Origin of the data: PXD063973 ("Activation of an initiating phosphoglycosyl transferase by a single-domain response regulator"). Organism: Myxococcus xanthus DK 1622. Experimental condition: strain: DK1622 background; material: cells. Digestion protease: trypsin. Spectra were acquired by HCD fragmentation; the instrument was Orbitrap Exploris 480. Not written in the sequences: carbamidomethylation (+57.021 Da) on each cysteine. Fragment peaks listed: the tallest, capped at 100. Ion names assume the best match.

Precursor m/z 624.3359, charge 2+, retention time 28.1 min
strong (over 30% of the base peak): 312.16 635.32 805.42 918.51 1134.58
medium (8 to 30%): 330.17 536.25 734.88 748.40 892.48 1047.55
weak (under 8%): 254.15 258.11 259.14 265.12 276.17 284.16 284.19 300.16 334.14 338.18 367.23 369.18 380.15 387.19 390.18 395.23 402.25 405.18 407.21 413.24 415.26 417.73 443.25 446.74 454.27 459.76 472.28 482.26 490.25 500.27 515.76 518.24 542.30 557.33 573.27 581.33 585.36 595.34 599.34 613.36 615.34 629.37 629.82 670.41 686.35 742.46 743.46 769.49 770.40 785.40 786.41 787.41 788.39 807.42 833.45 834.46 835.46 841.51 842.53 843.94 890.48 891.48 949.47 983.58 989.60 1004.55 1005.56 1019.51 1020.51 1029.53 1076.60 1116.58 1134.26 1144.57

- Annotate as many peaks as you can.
  y2 +TR: 276.17
y3 +M: 407.21
y4 +E: 536.25
y5 +V: 635.32
y6 +L: 748.40
y7 +G: 805.42
y8 +L: 918.51
y8(2+): 459.76
y9 +E: 1047.55
y10 +S: 1134.58
b3 +ISE: 330.17
b4 +L: 443.25
b5 +G: 500.27
b6 +L: 613.36
y2-NH3: 259.14
y3-NH3: 390.18
y4-H2O: 518.24
y7-H2O: 787.41
y7-NH3: 788.39
b3-H2O: 312.16
b5-H2O: 482.26
b6-H2O: 595.34
a4: 415.26
a5: 472.28
a6: 585.36
p-H2O(2+): 615.34
int ELG: 300.16
int SELG: 387.19
int ELGL: 413.24

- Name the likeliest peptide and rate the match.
  1. ISELGLVEMTR 0.99

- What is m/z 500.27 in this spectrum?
  m/z 500.27: b5, the first 5 residues (ISELG), charge 1+.

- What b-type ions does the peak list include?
  b3, b4, b5 and b6.

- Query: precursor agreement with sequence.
  Since the calculated m/z is 624.3368, the error works out to -1.5 ppm.